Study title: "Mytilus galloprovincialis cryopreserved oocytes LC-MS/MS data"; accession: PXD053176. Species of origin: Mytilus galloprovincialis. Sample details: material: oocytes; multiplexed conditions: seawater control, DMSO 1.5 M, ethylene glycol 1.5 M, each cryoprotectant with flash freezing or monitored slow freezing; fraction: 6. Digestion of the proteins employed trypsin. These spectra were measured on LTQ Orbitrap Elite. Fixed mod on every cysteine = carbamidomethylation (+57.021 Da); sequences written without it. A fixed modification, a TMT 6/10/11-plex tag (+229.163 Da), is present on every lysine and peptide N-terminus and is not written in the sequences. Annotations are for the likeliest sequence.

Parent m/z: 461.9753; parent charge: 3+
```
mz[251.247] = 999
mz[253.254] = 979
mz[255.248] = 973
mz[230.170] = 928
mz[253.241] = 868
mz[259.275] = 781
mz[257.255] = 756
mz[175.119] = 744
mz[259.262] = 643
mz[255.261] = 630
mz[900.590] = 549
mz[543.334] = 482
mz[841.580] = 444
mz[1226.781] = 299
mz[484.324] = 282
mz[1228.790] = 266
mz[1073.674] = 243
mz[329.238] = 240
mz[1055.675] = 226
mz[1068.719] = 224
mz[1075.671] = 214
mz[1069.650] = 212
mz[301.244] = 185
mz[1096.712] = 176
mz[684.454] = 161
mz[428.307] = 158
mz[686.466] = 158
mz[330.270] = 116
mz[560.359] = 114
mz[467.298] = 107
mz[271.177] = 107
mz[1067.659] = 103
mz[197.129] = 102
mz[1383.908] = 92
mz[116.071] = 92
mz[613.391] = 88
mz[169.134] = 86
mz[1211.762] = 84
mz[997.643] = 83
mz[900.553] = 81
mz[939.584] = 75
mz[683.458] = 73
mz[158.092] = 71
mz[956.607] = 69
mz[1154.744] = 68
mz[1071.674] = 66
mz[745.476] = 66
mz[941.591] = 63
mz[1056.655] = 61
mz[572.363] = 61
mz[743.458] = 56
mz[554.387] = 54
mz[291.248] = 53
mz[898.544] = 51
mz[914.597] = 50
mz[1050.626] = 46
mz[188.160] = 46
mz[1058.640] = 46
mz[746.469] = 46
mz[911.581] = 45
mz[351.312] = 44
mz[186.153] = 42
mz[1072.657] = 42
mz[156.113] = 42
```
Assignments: 175.119 (y1+), 484.324 (y4+), 841.580 (y5+), 956.607 (y6+), 1055.675 (y7+), 329.238 (b1+), 428.307 (b2+), 543.334 (b3+), 900.590 (b4+), 997.643 (b5+), 1096.712 (b6+), 158.092 (y1-NH3+), 271.177 (y2-NH3+), 467.298 (y4-NH3+), 939.584 (y6-NH3+), 301.244 (a1+), 1068.719 (a6+), 1383.908 (precursor+), 554.387 (internal-KPV), 572.363 (internal-VDK), 230.170 (intact tag)
Matches:
  VVDKPVIR [almost certain, 99%]
Chemical formula: C58[13C]8H116N14[15N]2O15; Cleavages seen: 7 of 7; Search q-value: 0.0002; Taxon: Mytilus galloprovincialis; Residues the ladder does not order: none